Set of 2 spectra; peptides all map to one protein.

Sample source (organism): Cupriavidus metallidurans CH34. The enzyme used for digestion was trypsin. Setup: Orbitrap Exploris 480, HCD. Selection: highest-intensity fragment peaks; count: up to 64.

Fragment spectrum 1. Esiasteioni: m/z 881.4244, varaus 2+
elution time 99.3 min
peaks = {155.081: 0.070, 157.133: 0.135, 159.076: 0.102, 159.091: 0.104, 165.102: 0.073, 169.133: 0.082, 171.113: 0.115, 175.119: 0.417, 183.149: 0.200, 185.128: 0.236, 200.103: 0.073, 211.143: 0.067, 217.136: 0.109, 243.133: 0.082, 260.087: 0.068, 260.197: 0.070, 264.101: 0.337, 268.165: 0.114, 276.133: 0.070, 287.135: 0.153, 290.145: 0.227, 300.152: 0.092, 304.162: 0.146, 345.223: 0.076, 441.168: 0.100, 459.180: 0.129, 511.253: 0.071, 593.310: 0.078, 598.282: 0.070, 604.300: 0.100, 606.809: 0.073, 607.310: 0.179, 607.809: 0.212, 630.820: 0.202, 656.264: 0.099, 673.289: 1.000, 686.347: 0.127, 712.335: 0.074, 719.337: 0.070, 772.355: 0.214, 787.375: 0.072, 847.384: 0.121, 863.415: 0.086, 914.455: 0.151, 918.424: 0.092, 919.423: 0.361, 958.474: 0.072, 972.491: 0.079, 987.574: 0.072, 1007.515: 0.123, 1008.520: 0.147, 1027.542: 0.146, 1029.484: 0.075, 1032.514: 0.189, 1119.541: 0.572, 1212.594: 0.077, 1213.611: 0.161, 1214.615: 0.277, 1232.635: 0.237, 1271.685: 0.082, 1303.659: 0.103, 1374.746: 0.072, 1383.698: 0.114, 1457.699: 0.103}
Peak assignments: y1 +R = 175.119 | y2 +D = 290.145 | y6 = 673.289 | y7 +V = 772.355 | y8 +F = 919.423 | y9 +I = 1032.514 | y10 +S = 1119.541 | y11 +L = 1232.635 | y12 +A = 1303.659 | b3 +AGA = 200.103 | b4 +S = 287.135 | b6 +GD = 459.180 | y6-NH3 = 656.264 | y11-H2O = 1214.615 | y11-H2O 2+ = 607.809 | y14-H2O = 1457.699 | b6-H2O = 441.168 | b9-H2O = 712.335 | b11-H2O = 972.491 | int(PG) = 155.081 | int(AL-CO) = 157.133 | int(AS) = 159.076 | int(AL) = 185.128 | int(SGD) = 260.087
Putative peptide: AGASGDALSIFVPGNDDR
Estimated probability: 99%

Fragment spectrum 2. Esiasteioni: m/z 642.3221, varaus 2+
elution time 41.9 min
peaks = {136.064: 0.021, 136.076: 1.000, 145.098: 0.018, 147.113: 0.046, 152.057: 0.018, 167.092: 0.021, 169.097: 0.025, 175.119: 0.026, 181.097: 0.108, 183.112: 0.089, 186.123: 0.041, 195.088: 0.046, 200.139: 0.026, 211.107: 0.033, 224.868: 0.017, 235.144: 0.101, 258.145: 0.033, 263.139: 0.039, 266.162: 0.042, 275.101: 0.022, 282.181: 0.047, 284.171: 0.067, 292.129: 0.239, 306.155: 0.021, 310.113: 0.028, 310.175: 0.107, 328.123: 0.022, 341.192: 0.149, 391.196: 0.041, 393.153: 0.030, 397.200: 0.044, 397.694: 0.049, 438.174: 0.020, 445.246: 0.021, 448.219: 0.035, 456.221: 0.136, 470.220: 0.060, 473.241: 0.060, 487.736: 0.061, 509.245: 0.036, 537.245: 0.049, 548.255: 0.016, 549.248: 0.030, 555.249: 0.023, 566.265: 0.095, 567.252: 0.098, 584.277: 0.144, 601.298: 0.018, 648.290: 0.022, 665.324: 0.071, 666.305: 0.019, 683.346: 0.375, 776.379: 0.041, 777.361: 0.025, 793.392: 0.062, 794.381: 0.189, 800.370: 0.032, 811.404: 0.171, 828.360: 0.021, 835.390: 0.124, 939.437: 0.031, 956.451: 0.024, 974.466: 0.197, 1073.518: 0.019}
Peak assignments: y1 +K = 147.113 | y2 +H = 284.171 | y3 +G = 341.192 | y4 +D = 456.221 | y5 +Q = 584.277 | y6 +V = 683.346 | y7 +Q = 811.404 | y8 +Y = 974.466 | y8 2+ = 487.736 | b2 +(pyro)-QV = 211.107 | b3 +V = 310.175 | b4 +Y = 473.241 | b5 +Q = 601.298 | y2-H2O = 266.162 | y5-H2O = 566.265 | y5-NH3 = 567.252 | y7-H2O = 793.392 | y7-NH3 = 794.381 | y7-H2O 2+ = 397.200 | y7-NH3 2+ = 397.694 | y8-H2O = 956.451 | a2 = 183.112 | a3 = 282.181 | a4 = 445.246 | int(GH-CO) = 167.092 | int(GH) = 195.088 | int(VY-CO) = 235.144 | int(VY) = 263.139 | int(YQ) = 292.129 | int(DGH) = 310.113 | int(VYQ) = 391.196 | int(QDGH) = 438.174 | Imm-Y = 136.076
Putative peptide: (pyro)-QVVYQVQDGHK
Estimated probability: 99%

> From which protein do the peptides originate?
DEAD-box ATP-dependent RNA helicase RhpA (rhlE, Q1LK67).

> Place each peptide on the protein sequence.
QVVYQVQDGHK (296-306), AGASGDALSIFVPGNDDR (417-434).

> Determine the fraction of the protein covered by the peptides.
5% coverage, from 29 of 556 residues.